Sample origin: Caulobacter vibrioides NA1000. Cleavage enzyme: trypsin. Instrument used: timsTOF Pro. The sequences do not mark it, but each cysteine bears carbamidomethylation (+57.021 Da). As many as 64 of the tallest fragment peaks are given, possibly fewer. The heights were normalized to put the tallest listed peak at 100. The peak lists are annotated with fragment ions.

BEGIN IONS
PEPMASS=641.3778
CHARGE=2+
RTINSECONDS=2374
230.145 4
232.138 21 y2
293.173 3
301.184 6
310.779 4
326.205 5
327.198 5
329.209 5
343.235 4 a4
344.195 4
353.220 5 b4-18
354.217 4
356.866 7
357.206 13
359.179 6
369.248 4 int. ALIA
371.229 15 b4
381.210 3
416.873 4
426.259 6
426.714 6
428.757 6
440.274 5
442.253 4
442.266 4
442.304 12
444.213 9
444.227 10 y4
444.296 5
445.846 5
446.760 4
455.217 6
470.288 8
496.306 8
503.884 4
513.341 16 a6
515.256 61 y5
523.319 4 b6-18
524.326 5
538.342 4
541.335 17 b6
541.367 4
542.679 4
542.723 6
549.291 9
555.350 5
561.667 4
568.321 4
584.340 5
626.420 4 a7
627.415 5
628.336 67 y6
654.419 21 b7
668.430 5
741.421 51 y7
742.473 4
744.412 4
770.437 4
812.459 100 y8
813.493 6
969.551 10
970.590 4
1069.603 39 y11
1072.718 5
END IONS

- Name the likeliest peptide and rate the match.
  1. VLTGVALIAPDGR (99%)